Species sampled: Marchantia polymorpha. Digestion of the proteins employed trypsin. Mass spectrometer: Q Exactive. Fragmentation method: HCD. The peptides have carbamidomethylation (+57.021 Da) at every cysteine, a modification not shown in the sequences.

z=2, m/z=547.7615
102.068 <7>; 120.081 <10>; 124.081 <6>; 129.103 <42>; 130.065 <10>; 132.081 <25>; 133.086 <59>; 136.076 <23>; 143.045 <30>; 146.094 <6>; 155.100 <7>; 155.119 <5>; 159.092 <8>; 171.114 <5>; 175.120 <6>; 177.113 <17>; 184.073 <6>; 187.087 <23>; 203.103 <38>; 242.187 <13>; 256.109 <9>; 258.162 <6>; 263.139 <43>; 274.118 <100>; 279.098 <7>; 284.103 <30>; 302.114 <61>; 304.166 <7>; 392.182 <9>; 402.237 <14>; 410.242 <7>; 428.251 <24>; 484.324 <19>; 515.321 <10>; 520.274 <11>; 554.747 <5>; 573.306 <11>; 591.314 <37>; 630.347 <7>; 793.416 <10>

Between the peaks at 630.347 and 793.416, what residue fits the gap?
The residue matching the gap of 163.069 is tyrosine (Y), residue mass 163.063.

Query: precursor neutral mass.
It comes to 1093.508 Da, via (m/z − 1.00728) × 2.

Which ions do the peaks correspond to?
203.103 is y2 +PS | 402.237 is y4 +KA | 515.321 is y5 +I | 258.162 is y5++ | 630.347 is y6 +D | 793.416 is y7 +Y | 302.114 is b2 +DW | 284.103 is b2-H2O | 274.118 is a2 | 392.182 is YDI internal | 428.251 is DIKA internal | 520.274 is YDIK internal | 136.076 is immonium Y | 159.092 is immonium W

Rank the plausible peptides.
1. DWYDIKAPS (confidence 99%)

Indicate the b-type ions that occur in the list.
b2.